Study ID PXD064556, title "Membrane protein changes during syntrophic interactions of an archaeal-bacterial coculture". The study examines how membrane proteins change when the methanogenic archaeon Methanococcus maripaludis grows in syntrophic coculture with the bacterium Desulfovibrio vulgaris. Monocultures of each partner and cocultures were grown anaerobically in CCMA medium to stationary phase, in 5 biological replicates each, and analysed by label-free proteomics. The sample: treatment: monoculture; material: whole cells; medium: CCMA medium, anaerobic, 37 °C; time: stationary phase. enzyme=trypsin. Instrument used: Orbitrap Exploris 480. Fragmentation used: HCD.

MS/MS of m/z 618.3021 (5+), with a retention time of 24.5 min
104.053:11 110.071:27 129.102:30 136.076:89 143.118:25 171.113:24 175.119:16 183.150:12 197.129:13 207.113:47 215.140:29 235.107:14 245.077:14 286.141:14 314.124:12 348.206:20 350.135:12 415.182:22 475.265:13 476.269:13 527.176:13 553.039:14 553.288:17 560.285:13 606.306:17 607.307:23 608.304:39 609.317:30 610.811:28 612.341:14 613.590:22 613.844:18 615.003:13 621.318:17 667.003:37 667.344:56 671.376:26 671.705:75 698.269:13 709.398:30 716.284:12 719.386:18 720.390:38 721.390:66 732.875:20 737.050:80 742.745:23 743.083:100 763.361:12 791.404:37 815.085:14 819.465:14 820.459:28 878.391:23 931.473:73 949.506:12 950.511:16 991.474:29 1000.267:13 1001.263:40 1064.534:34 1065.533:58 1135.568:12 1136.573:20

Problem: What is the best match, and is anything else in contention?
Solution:
1. QDGNETAYPIHPSNVMITKLDESDEKR | 99%

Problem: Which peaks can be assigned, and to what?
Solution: {"Y immonium": 136.076, "y(19)(3+)": 737.050, "y(16)(2+)": 931.473, "y(20)(3+)": 791.404, "y(17)(3+)": 667.003, "y(8)": 991.474, "y(10)(2+)": 610.811, "H immonium": 110.071, "y(7)": 878.391, "PIH internal": 348.206, "y(12)(2+)": 732.875, "y(16)(3+)": 621.318, "y(1)": 175.119, "y(21)(3+)": 815.085, "b(5)-17": 527.176, "y(9)(2+)": 560.285, "y(6)": 763.361, "b(7)": 716.284, "M immonium": 104.053}
Apparently also in the isolation window: VADEVLMNSVR [z=2] - b(2) 171.113, b(3) 286.141, b(4) 415.182, y(4) 475.265, y(5) 606.306, y(6) 719.386